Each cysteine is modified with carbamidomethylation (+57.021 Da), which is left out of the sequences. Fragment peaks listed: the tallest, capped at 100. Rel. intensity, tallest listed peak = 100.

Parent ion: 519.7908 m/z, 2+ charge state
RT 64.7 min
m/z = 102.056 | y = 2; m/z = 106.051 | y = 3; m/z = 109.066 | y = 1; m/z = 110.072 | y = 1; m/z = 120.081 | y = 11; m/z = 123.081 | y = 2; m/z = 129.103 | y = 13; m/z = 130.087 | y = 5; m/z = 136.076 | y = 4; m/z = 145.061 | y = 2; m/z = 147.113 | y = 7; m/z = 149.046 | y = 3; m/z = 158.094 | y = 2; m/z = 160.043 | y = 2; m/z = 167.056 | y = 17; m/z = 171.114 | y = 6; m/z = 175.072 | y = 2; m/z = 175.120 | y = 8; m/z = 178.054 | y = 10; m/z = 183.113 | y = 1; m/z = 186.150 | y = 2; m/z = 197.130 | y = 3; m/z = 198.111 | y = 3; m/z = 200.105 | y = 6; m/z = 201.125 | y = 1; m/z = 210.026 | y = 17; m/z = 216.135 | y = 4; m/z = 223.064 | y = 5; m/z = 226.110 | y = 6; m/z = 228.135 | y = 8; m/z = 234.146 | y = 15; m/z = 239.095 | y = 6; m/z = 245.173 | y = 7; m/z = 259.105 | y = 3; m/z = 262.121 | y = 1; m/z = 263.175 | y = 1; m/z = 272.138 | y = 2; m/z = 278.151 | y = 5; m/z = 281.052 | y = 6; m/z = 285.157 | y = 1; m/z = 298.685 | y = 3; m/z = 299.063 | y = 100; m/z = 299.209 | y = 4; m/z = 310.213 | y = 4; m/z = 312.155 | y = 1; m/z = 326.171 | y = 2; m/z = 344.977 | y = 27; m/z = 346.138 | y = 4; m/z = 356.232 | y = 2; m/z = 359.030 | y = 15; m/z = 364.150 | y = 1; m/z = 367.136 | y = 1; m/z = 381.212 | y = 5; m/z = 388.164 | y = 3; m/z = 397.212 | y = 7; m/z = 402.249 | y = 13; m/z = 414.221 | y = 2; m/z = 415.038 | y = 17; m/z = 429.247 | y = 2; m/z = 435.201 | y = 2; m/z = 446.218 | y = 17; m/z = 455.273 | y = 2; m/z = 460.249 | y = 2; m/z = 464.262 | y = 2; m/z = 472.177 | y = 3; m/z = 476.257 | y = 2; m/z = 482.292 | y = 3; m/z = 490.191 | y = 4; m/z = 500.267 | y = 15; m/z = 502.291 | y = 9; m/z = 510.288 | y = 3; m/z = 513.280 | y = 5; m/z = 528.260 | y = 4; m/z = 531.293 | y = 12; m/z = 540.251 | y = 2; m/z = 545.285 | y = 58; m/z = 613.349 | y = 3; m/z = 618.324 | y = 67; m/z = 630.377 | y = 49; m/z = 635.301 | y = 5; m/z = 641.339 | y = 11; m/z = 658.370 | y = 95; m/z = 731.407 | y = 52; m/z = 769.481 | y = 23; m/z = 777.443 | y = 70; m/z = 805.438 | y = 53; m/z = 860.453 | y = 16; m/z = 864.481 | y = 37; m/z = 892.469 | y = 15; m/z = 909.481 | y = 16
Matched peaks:
- immonium F, 120.08
- y1-H2O, 129.10
- y1-NH3, 130.09
- y1, 147.11
- y2-H2O, 216.14
- y2, 234.15
- y3, 381.21
- b3, 446.22
- b4-NH3, 528.26
- b4, 545.29
- a5, 630.38
- b5-NH3, 641.34
- b5, 658.37
- a6, 777.44
- b6, 805.44
- a7, 864.48
- b7, 892.47
Top hit: RAW[+31.9898]VLFSK (good)
Formula: C49H75N13O12 | Error: +1.2 ppm | Matched intensity: 44% | Bond coverage: 5 of 7 | Protein: Phospholipid/glycerol acyltransferase domain-containing protein (CHLRE_05g248150v5, A0A2K3DS05) | Residues: 83-90 | Organism: Chlamydomonas reinhardtii | Neutral mass: 1037.567 Da | Stretches of unproven order: R1-W3

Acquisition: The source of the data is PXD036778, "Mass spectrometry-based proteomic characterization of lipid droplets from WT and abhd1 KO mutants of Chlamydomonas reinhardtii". Organism of origin: Chlamydomonas reinhardtii. Sample details: material: isolated lipid droplets; treatment: nitrogen starvation; genotype: abhd1-1 knockout. The proteins had been digested by trypsin. Instrument | Q Exactive HF.